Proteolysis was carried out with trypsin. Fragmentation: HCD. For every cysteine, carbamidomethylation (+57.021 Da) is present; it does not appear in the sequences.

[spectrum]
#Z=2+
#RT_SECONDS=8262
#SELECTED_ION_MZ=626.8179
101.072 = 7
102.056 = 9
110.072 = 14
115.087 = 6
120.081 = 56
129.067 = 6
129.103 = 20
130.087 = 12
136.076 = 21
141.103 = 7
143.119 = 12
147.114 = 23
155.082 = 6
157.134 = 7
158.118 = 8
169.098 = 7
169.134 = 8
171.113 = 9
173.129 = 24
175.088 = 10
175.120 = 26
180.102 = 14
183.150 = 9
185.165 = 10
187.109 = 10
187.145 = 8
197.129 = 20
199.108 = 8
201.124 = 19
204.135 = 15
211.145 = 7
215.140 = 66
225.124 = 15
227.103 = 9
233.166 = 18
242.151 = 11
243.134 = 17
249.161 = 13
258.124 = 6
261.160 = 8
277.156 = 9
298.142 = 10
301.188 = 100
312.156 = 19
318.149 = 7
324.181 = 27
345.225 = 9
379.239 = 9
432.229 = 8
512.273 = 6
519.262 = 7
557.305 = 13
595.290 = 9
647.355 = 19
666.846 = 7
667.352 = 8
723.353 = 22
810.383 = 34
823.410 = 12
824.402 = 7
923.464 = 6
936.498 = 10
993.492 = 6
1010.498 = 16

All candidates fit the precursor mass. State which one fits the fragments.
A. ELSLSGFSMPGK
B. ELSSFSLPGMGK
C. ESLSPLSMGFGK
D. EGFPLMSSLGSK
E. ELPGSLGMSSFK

Option A: ELSLSGFSMPGK. Compare the matched b and y ions: 10 for A, 5 for B, 3 for C, 1 for D and 3 for E.

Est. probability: 99%
Peaks accounted for:
mz,ion
102.056,a1
120.081,imm(F)
129.103,y1-H2O
130.087,y1-NH3
147.114,y1
155.082,internal PG
173.129,internal LS-CO
187.109,y2-NH3
201.124,internal LS
204.135,y2
215.140,a2
225.124,b2-H2O
243.134,b2
301.188,y3
312.156,b3-H2O
432.229,y4
512.273,b5-H2O
519.262,y5
723.353,y7
810.383,y8
923.464,y9
1010.498,y10